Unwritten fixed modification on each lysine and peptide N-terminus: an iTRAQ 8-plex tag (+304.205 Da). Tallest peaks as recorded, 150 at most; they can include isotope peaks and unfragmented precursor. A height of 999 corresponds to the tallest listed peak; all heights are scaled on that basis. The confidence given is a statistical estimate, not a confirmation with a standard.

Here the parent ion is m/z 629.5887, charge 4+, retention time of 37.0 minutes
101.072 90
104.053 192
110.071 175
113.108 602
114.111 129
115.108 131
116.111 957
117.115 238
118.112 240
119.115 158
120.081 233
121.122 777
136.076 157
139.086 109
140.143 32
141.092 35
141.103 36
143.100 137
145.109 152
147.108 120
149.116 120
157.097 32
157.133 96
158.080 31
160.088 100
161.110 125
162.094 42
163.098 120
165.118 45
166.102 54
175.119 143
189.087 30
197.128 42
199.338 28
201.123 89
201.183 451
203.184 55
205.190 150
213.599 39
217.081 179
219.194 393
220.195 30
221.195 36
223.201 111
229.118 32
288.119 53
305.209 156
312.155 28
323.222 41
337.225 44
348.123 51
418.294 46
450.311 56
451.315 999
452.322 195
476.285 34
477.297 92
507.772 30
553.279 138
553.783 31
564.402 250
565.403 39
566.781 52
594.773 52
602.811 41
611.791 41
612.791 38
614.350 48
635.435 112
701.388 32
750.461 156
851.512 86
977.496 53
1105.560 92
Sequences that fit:
1) TAHSFEQVMTDITDAIK	99%
Molecular formula: C96[13C]14H179N27[15N]2O35S | Monoisotopic mass: 2514.3249 Da | Precursor mass error: +0.3 ppm | Share of listed intensity explained: 61% | Bond coverage: 11 of 16 | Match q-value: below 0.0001 | Observed mass: 2514.326 Da
Assigned peaks:
101.072	Imm-Q
104.053	Imm-M
110.071	Imm-H
113.108	tag reporter
114.111	tag reporter
115.108	tag reporter
116.111	tag reporter
117.115	tag reporter
118.112	tag reporter
119.115	tag reporter
121.122	tag reporter
288.119	internal TDA
305.209	cleaved tag
348.123	internal MTD
451.315	y1
452.322	y1 13C
477.297	b2
553.279	b7++
553.783	b7++ 13C
564.402	y2
565.403	y2 13C
602.811	b8++
614.350	b3
635.435	y3
701.388	b4
750.461	y4
851.512	y5
977.496	b6
1105.560	b7

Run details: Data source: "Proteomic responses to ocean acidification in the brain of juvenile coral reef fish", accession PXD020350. Species of origin: Acanthochromis polyacanthus. Recorded for this sample: material: whole brain; time: juvenile, 5 weeks old; extract: protein, tryptic peptides, SCX fractionated; mixed channels: control and elevated CO2 (short-term, long-term, inter-generational) for sensitive and tolerant parental phenotypes. The peptides come from proteins digested with trypsin. Acquired on Q Exactive HF.